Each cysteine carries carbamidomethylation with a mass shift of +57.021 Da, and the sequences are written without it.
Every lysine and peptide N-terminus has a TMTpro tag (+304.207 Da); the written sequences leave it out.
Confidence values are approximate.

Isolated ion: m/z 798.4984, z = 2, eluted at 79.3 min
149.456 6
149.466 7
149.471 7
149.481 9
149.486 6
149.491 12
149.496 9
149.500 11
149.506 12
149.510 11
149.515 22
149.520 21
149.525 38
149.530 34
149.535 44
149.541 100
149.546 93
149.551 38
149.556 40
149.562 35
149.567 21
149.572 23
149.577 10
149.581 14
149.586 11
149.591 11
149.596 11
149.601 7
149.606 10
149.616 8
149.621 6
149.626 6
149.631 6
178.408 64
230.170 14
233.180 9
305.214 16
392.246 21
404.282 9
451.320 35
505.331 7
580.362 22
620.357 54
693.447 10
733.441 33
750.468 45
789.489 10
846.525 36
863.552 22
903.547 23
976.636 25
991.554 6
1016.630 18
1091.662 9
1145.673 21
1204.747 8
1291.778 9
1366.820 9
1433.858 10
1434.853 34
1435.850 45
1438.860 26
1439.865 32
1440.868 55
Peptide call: SLDLLGLEK
Confidence: 99%
Chemical formula: C60[13C]14H128N12[15N]4O21
Calculated monoisotopic mass: 1594.9791 Da
Error: +2.0 ppm
Matched intensity: 29%
Cleavages seen: 8 of 8
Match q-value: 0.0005
Organism: Homo sapiens
Precursor neutral mass: 1594.982 Da
Order not fixed by the main ion series: none
Ions assigned:
- 451.320: y1
- 580.362: y2
- 693.447: y3
- 750.468: y4
- 863.552: y5
- 976.636: y6
- 1091.662: y7
- 1204.747: y8
- 392.246: b1
- 505.331: b2
- 620.357: b3
- 733.441: b4
- 846.525: b5
- 903.547: b6
- 1016.630: b7
- 1145.673: b8
- 789.489: precursor-H2O²⁺
- 305.214: cleaved tag

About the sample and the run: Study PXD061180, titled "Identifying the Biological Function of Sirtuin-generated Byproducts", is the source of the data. The material is from Homo sapiens. Experimental condition: strain: HCT116; material: cell lysate; extract: soluble fraction after 48-58 °C heat gradient; multiplexed treatments: water control, O-acetyl-ADP-ribose, ADP-ribose, nicotinamide, NAD, AMP (1 mM each). Digest: trypsin. These are HCD spectra acquired on Orbitrap Fusion Lumos.